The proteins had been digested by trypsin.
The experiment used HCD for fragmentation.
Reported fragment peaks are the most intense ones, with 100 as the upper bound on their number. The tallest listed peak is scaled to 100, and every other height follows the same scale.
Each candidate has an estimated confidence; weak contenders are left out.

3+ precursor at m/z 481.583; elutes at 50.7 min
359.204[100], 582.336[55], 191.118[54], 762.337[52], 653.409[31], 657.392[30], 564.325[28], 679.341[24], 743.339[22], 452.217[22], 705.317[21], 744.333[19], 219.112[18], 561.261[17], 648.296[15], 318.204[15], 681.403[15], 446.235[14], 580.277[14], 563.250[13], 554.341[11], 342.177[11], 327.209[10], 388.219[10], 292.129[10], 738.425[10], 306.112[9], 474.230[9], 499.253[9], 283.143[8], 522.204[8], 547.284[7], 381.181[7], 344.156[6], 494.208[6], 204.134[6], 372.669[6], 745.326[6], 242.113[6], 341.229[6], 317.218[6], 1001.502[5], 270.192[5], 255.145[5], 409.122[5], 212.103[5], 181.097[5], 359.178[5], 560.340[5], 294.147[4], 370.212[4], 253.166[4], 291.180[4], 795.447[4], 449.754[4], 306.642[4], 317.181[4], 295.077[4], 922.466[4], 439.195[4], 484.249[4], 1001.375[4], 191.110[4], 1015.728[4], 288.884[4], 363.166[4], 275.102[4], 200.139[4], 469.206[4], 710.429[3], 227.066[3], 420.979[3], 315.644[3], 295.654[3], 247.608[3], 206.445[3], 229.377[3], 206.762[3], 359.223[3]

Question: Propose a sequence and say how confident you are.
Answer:
#1 LRAPGSVGGSSDPSR | 0.99

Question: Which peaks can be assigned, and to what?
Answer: internal PGS = 242.113, b2-NH3 = 253.166, b2 = 270.192, y6-H2O 2+ = 315.644, b3 = 341.229, y3-NH3 = 342.177, y7-H2O 2+ = 344.156, y3 = 359.204, y8-H2O 2+ = 372.669, y4 = 474.230, a6 = 554.341, y5 = 561.261, b6-H2O = 564.325, b6 = 582.336, y6 = 648.296, a7 = 653.409, b7 = 681.403, y7 = 705.317, a8 = 710.429, b8 = 738.425, y8-H2O = 744.333, y8 = 762.337, b9 = 795.447
Probable co-eluting peptide: AFYQASM(+15.99)K [z=2] - b2 = 219.112, y2 = 294.147, y3 = 381.181, y4 = 452.217, y5 = 580.277, y6 = 743.339